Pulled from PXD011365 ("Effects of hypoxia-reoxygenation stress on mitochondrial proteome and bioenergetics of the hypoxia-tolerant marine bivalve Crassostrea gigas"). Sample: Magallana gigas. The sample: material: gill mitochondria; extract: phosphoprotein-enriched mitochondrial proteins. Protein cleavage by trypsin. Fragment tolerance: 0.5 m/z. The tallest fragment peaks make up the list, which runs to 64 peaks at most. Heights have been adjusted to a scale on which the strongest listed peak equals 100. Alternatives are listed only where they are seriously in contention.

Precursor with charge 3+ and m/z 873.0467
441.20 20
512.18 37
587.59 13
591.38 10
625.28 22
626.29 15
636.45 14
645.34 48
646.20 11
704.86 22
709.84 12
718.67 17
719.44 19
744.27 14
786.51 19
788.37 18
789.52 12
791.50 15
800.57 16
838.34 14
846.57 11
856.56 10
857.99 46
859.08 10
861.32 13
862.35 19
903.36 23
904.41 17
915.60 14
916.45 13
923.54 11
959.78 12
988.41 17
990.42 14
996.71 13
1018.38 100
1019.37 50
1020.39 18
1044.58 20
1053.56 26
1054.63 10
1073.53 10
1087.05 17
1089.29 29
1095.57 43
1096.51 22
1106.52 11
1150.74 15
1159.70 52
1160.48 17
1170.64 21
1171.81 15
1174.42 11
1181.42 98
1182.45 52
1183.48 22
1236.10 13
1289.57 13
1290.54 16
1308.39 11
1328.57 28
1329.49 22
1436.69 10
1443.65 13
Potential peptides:
* WLKPTGDC[+57.0215]DTDFYDDYLAYMK (prob. 0.99)
Chemical formula: C119H165N25O38S2
Theoretical neutral mass: 2616.1189 Da
Precursor error: -0.2 ppm
Backbone bonds with an ion: 14 of 20
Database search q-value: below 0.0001
Species: Magallana gigas
Order taken from the database: W1-L2, P4-D9
Assigned peaks:
441.20 20 y3+
512.18 37 y4+
587.59 13 none
591.38 10 y9++
625.28 22 y5+
626.29 15 none
636.45 14 none
645.34 48 b11++
646.20 11 none
704.86 22 none
709.84 12 b12-H2O++
718.67 17 b12++
719.44 19 none
744.27 14 none
786.51 19 none
788.37 18 y6+
789.52 12 y6+ M+1
791.50 15 none
800.57 16 b13++
838.34 14 none
846.57 11 none
856.56 10 none
857.99 46 b14++
859.08 10 none
861.32 13 none
862.35 19 none
903.36 23 y7+
904.41 17 none
915.60 14 b15++
916.45 13 none
923.54 11 none
959.78 12 none
988.41 17 none
990.42 14 none
996.71 13 b16++ or y16++
1018.38 100 y8+
1019.37 50 y8+ M+1
1020.39 18 none
1044.58 20 none
1053.56 26 b17++
1054.63 10 none
1073.53 10 b9+
1087.05 17 none
1089.29 29 none
1095.57 43 y18++
1096.51 22 none
1106.52 11 none
1150.74 15 none
1159.70 52 y19++
1160.48 17 none
1170.64 21 b19++
1171.81 15 none
1174.42 11 b10+
1181.42 98 y9+
1182.45 52 y9+ M+1
1183.48 22 none
1236.10 13 b20++
1289.57 13 b11+
1290.54 16 none
1308.39 11 none
1328.57 28 y10+
1329.49 22 y10+ M+1
1436.69 10 b12+
1443.65 13 y11+